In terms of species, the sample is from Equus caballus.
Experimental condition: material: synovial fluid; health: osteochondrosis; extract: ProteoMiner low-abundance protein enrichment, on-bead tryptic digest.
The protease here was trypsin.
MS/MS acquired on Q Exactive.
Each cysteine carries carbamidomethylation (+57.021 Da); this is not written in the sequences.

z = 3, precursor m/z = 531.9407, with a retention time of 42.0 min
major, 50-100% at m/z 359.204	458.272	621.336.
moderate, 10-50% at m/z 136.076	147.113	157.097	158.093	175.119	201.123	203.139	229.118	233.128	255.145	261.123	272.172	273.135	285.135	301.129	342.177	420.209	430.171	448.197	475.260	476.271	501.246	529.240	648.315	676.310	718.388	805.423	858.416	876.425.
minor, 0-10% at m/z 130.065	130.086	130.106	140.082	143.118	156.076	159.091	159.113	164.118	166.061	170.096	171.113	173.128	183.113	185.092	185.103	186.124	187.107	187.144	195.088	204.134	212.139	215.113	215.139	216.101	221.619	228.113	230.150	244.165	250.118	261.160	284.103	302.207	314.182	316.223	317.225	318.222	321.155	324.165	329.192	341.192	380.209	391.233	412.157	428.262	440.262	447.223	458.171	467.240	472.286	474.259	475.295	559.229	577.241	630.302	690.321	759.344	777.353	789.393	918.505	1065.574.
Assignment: VEYHFLSPYVSPR
Probability correct: 0.99
Mods: none; Calculated monoisotopic mass: 1592.7987 Da; Matched intensity: 72%; Backbone bonds with an ion: 10 of 12; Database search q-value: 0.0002; Protein match: Transferrin receptor protein 1 (TFRC, Q2V905); Residues: 688-700; Taxon: Equus caballus; Measured neutral mass: 1592.800 Da
Fragment matches: 136.08 is imm(Y) | 157.10 is int SP-CO | 158.09 is y1-NH3 | 159.11 is int VS-CO | 175.12 is y1 | 185.09 is int SP | 187.11 is int VS | 201.12 is a2 | 229.12 is b2 | 233.13 is int PY-CO | 255.15 is y2-NH3 | 261.12 is int PY | 261.16 is int FL | 272.17 is y2 | 273.14 is int YH-CO | 285.14 is int HF | 301.13 is int YH | 341.19 is y3-H2O | 342.18 is y3-NH3 | 359.20 is y3 | 430.17 is int EYH | 440.26 is y4-H2O | 447.22 is int SPYV | 448.20 is int YHF | 458.27 is y4 | 501.25 is a4 | 529.24 is b4 | 577.24 is int EYHF | 621.34 is y5 | 648.32 is a5 | 676.31 is b5 | 718.39 is y6 | 789.39 is b6 | 805.42 is y7 | 858.42 is b7-H2O | 876.43 is b7 | 918.51 is y8 | 1065.57 is y9